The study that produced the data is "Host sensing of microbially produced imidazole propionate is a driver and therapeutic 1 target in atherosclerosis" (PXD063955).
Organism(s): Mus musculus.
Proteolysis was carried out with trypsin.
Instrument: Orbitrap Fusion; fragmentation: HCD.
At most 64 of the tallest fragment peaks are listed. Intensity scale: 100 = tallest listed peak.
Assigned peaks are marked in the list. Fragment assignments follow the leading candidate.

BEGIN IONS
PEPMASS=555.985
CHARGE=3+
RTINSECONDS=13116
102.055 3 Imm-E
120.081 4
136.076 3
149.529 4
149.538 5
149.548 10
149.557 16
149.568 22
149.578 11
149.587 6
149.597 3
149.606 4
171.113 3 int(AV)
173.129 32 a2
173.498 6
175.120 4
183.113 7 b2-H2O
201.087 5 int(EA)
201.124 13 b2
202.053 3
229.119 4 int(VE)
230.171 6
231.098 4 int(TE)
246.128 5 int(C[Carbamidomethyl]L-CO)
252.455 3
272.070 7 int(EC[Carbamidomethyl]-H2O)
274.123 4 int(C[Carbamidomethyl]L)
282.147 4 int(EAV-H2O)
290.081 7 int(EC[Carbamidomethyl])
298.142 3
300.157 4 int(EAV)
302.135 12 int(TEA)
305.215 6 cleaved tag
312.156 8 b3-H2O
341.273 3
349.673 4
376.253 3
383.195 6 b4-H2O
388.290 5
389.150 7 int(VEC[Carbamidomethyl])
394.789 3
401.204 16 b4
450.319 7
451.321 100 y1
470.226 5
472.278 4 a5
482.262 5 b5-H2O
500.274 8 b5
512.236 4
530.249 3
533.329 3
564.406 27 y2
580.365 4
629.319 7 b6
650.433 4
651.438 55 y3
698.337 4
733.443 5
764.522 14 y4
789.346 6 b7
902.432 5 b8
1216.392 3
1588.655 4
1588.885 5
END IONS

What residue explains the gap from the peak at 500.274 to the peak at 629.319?
A residue mass of 129.043, that of glutamate (E), matches the observed gap of 129.045.

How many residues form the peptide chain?
Length: 12 residues.

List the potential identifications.
* VTEAVEC[Carbamidomethyl]LLSLK[TMTpro] (high)

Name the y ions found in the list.
y1, y2, y3 and y4.

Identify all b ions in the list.
b2, b4, b5, b6, b7 and b8.

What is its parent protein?
Bifunctional glutamate/proline--tRNA ligase (Eprs1, Q8CGC7), residues 850 to 861.